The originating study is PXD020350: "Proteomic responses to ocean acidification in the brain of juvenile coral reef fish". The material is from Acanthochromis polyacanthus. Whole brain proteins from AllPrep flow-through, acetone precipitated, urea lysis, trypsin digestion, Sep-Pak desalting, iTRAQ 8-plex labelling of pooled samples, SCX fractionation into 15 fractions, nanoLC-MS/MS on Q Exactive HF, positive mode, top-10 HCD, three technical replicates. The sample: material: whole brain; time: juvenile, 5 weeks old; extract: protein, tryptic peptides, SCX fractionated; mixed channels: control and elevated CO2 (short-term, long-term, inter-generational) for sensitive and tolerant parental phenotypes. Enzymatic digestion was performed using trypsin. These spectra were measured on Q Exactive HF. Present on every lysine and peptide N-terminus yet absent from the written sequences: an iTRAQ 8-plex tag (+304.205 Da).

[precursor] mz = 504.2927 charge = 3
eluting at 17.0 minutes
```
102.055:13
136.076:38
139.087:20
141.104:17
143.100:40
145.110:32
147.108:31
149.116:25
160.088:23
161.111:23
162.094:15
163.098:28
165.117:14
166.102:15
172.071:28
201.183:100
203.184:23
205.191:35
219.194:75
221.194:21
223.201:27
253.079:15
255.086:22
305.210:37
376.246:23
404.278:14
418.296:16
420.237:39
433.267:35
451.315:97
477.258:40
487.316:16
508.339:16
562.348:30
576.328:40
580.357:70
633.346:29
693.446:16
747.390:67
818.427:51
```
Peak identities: y1 = 451.32; y2 = 580.36; b5 = 747.39; b6 = 818.43; b3 = 576.33; b2 = 477.26; b1 = 420.24; intact tag = 305.21; y2-H2O = 562.35; b4 = 633.35; y3 = 693.45; immonium E = 102.06
Candidate: DGVGNALEK (confidence 99%)
Calculated monoisotopic mass: 1509.8612 Da; Share of listed intensity explained: 40%; Backbone bonds with an ion: 8 of 8; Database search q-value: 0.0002; Protein match: Core histone macro-H2A (A0A3Q1GRN5); Protein's organism: Acanthochromis polyacanthus; Measured neutral mass: 1509.856 Da; Stretches of unproven order: none